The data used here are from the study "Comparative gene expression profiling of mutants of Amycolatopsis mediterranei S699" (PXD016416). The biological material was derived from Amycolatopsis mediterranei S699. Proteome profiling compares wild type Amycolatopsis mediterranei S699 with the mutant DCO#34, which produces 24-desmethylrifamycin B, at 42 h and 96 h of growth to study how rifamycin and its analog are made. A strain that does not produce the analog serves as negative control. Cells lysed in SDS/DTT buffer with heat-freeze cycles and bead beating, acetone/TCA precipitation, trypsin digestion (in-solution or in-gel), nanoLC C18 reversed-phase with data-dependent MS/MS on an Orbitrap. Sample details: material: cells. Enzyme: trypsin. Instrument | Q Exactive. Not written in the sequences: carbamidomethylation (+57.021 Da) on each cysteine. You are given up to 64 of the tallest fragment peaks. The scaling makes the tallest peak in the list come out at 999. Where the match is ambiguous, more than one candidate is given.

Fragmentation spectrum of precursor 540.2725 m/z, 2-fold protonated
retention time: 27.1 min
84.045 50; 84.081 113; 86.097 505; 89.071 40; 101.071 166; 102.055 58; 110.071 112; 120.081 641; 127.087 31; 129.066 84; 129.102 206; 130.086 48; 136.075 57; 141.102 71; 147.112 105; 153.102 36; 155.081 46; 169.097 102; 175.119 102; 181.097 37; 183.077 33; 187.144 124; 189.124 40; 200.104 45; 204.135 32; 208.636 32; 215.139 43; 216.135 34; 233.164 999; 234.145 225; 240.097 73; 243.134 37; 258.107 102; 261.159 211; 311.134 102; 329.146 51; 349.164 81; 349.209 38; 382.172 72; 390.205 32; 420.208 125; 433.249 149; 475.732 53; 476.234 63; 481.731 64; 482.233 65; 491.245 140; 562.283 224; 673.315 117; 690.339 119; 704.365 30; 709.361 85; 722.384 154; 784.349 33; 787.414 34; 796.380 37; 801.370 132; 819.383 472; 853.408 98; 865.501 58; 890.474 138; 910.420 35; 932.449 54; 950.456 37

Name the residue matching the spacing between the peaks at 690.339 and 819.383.
Gap of 129.044 observed, consistent with residue mass 129.043 for glutamate (E).

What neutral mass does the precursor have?
From (m/z − 1.00728) × 2 we get 1078.530 Da.

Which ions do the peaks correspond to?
{"84.05": "imm E-H2O", "84.08": "imm K-NH3", "86.10": "imm L/I", "101.07": "imm Q", "102.06": "imm E", "120.08": "imm F", "129.10": "y1-H2O+", "130.09": "y1-NH3+", "147.11": "y1+", "200.10": "int(QA)", "215.14": "int(IE-CO)", "216.14": "y2-H2O+", "233.16": "a2+", "234.15": "y2+", "240.10": "int(EQ-H2O)", "243.13": "int(IE)", "258.11": "int(EQ)", "261.16": "b2+", "311.13": "int(EQA-H2O)", "329.15": "int(EQA)", "390.21": "b3+", "420.21": "y4+", "491.25": "y5+", "562.28": "y6+", "673.32": "y7-NH3+", "690.34": "y7+", "801.37": "y8-H2O+", "819.38": "y8+"}

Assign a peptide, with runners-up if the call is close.
FIEQAAADSK, 99%

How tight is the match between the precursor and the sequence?
The computed m/z is 540.2720; the error is therefore +0.9 ppm.

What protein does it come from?
Polyphosphate kinase (ppk, A0A9R0U781), residues 466 to 475.